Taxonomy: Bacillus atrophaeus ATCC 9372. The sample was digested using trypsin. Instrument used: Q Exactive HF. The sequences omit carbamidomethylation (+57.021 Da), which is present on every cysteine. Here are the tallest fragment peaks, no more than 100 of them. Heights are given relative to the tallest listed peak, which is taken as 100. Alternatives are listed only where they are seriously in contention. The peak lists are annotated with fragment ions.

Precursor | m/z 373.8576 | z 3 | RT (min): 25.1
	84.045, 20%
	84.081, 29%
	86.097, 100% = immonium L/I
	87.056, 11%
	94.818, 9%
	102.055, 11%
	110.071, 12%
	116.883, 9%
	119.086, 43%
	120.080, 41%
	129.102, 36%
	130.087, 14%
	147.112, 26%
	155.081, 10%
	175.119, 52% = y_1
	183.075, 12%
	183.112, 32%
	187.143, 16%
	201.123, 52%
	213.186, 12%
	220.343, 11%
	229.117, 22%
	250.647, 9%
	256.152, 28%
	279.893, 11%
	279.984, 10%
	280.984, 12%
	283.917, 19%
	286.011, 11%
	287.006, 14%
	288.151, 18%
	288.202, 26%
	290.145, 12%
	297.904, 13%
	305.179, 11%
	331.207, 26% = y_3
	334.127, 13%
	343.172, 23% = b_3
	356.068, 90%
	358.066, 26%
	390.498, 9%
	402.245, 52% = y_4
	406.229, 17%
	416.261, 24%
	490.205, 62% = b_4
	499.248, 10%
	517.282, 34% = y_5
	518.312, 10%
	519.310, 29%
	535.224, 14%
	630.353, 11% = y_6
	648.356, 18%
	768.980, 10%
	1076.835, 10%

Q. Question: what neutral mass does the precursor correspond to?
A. In daltons, 1118.551, from (m/z − 1.00728) × 3.

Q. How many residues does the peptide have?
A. Residue count: 10.

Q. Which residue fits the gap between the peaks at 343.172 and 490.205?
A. The interval measures 147.033 and matches methionine (M) with oxidation, residue mass 147.035.

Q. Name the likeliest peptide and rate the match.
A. ARDM(ox)IDAGVR [confident]

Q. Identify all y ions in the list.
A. y1, y3, y4, y5 and y6.

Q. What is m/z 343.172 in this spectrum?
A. m/z 343.172 is due to b_3, that is, the first 3 residues (ARD), charge 1+.

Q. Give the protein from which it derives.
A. Imidazolonepropionase (hutI, A0ABN3ZFY3), residues 309 to 318.